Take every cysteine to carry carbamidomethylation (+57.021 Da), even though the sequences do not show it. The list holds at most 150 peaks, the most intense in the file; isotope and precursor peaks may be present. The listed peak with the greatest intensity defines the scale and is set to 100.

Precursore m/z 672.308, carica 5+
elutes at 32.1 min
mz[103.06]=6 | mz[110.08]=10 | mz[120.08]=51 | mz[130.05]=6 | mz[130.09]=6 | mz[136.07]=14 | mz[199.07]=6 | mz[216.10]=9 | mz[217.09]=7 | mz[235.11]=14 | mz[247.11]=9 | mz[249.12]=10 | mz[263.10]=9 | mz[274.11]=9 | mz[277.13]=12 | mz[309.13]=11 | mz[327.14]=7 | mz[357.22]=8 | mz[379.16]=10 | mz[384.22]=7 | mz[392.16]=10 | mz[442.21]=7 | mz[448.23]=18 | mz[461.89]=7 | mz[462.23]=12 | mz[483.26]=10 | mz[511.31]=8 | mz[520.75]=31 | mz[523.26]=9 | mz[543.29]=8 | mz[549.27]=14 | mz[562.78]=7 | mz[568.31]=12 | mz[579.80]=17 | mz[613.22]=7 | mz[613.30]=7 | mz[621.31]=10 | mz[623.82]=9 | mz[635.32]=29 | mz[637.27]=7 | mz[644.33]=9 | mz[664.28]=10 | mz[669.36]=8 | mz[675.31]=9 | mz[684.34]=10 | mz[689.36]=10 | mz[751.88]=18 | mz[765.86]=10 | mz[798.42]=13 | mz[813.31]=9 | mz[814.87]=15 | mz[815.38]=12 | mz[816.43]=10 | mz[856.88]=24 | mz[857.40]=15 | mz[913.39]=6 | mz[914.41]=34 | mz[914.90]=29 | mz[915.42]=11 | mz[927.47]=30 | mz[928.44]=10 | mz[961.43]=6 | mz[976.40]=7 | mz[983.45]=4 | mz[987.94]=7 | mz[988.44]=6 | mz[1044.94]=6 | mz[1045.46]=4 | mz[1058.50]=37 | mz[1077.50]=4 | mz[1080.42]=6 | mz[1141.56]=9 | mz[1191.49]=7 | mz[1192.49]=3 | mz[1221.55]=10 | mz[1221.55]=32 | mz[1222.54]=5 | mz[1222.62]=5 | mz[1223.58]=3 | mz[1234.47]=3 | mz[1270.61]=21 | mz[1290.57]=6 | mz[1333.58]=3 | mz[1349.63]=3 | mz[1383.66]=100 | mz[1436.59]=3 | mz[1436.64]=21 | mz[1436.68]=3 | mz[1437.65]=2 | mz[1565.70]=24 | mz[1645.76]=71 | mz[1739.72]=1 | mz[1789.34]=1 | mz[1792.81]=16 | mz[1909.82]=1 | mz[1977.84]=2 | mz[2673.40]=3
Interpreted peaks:
mz,ion
511.31,y4
568.31,y5 +G
669.36,y6 +T
798.42,y7 +E
927.47,y8 +E
1058.50,y9 +M
1221.55,y10 +Y
1349.63,y11 +Q
675.31,y11^2
1436.64,y12 +S
1565.70,y13 +E
856.88,y14^2 +F
914.41,y15^2 +D
987.94,y16^2 +F
1044.94,y17^2 +N
543.29,b4
520.75,b8^2
1141.56,b9 +T
635.32,b10^2 +Q
1383.66,b11 +N
461.89,b11^3
765.86,b12^2 +F
1645.76,b13 +D
549.27,b13^3
1792.81,b14 +F
961.43,b15^2 +E
130.09,y1-17
357.22,y3-17
562.78,b9-17^2
814.87,b13-17^2
216.10,internal SQ
235.11,internal FD-28
263.10,internal FD
379.16,internal SQY
120.08,imm. F
1437.65,y12+i
Top candidate: RKEEERPDTQNFDFESQYMEETGHQVK, 99%
Modifications: none; Molecular formula: C142H213N41O52S; Monoisotopic mass: 3356.5004 Da; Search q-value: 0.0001; Residues the ladder does not order: R1-E4, E5-D8, H24-K27

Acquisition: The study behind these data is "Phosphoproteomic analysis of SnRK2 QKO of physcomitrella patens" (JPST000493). Digested with trypsin. Spectrometer: TripleTOF 5600.